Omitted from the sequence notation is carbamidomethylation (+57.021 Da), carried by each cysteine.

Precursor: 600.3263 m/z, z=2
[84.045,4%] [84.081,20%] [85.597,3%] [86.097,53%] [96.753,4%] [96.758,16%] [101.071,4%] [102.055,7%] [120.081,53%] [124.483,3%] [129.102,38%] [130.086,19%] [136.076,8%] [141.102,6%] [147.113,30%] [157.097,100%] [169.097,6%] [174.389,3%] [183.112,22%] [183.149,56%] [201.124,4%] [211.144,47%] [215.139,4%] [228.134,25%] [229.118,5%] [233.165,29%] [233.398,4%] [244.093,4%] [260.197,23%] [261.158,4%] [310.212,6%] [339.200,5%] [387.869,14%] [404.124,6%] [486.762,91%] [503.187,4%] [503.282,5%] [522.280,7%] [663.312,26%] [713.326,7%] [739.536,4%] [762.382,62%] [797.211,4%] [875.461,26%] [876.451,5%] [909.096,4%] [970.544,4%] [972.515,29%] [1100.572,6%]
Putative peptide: VGAPLVCNEIK
Confidence: confident
Backbone bonds with an ion: 9 of 10; Neutral mass: 1198.638 Da; Stretches of unproven order: N8-E9
Interpreted peaks:
[84.045,4%](E-H2O immonium) [84.081,20%](K-NH3 immonium) [85.597,3%](?) [86.097,53%](L/I immonium) [96.753,4%](?) [96.758,16%](?) [101.071,4%](?) [102.055,7%](E immonium) [120.081,53%](?) [124.483,3%](?) [129.102,38%](a2) [130.086,19%](y1-NH3) [136.076,8%](?) [141.102,6%](int(AP-CO)) [147.113,30%](y1) [157.097,100%](b2) [169.097,6%](int(AP)) [174.389,3%](?) [183.112,22%](?) [183.149,56%](int(PL-CO)) [201.124,4%](?) [211.144,47%](int(PL)) [215.139,4%](?) [228.134,25%](b3) [229.118,5%](?) [233.165,29%](?) [233.398,4%](?) [244.093,4%](int(NE)) [260.197,23%](y2) [261.158,4%](?) [310.212,6%](int(PLV)) [339.200,5%](int(GAPL)) [387.869,14%](?) [404.124,6%](int(CNE)) [486.762,91%](y8²⁺) [503.187,4%](?) [503.282,5%](y4) [522.280,7%](y9²⁺) [663.312,26%](y5) [713.326,7%](int(PLVCNE)) [739.536,4%](?) [762.382,62%](y6) [797.211,4%](?) [875.461,26%](y7) [876.451,5%](?) [909.096,4%](?) [970.544,4%](?) [972.515,29%](y8) [1100.572,6%](y10)

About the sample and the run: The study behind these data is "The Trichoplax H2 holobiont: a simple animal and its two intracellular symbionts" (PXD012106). Sample species: Trichoplax sp. H2. The sample: material: whole animals. Protein cleavage by trypsin. Recorded with HCD fragmentation (instrument: Q Exactive).